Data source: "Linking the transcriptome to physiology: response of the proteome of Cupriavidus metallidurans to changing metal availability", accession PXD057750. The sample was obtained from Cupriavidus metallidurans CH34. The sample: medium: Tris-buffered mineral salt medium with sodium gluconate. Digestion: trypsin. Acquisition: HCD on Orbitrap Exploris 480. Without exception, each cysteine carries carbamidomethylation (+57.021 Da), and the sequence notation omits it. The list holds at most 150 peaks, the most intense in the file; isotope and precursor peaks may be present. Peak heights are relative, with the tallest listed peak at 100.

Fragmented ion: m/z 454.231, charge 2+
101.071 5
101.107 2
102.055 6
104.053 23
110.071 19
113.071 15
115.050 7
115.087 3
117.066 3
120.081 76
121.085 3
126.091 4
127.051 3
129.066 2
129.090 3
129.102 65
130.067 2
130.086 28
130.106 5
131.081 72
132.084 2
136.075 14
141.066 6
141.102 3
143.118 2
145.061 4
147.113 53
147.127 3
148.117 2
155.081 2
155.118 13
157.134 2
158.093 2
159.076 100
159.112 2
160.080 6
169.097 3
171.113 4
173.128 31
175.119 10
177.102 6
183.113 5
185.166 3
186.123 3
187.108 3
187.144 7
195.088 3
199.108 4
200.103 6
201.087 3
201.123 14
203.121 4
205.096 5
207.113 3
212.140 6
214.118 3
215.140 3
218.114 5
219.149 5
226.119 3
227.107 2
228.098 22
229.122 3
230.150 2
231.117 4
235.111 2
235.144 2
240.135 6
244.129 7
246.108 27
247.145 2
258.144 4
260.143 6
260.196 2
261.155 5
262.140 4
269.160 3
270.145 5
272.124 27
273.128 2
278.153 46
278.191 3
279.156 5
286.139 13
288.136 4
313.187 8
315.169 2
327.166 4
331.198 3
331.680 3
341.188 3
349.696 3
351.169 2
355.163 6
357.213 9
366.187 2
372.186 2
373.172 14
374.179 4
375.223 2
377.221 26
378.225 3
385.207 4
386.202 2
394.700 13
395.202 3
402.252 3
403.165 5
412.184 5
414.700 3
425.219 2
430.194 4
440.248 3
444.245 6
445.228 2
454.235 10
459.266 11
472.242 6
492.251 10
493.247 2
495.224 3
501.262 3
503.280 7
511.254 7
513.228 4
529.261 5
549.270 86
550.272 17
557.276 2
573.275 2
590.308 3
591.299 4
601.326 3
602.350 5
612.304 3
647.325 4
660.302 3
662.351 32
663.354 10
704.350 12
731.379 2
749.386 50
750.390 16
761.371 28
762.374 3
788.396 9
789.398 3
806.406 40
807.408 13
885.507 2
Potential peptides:
1. TGSLGDVMK, 0.99
Mods: none
Formula: C37H66N10O14S
Matched intensity: 66%
Bond coverage: 8 of 8
Species: Cupriavidus metallidurans
Labelled peaks: 101.107 = K immonium | 104.053 = M immonium | 117.066 = internal GS-CO | 127.051 = internal GS-H2O | 129.102 = y1-H2O | 130.086 = y1-NH3 | 130.106 = y1-H2O isotope | 131.081 = a2 | 132.084 = a2 isotope | 141.066 = b2-H2O | 143.118 = internal LG-CO | 145.061 = internal GS | 147.113 = y1 | 148.117 = y1 isotope | 159.076 = b2 | 160.080 = b2 isotope | 171.113 = internal LG | 173.128 = internal SL-CO | 183.113 = internal SL-H2O | 201.123 = internal SL | 203.121 = internal VM-CO | 218.114 = a3 | 228.098 = b3-H2O | 231.117 = internal VM | 240.135 = internal GSL-H2O | 246.108 = b3 | 258.144 = internal GSL | 260.143 = y2-H2O | 272.124 = internal GDV | 273.128 = internal GDV isotope | 278.153 = y2 | 279.156 = y2 isotope | 286.139 = internal LGD | 315.169 = internal GSLG | 331.680 = y6^2 | 366.187 = y7-H2O^2 | 373.172 = internal SLGD | 374.179 = internal SLGD isotope | 377.221 = y3 | 378.225 = y3 isotope | 385.207 = internal LGDV | 394.700 = y8-H2O^2 | 395.202 = y8-H2O^2 isotope | 403.165 = internal GDVM | 445.228 = parent-H2O^2 | 492.251 = y4 | 513.228 = b6-H2O | 549.270 = y5 | 550.272 = y5 isotope | 612.304 = b7-H2O | 662.351 = y6 | 663.354 = y6 isotope | 731.379 = y7-H2O | 749.386 = y7 | 750.390 = y7 isotope | 788.396 = y8-H2O | 789.398 = y8-H2O isotope | 806.406 = y8 | 807.408 = y8 isotope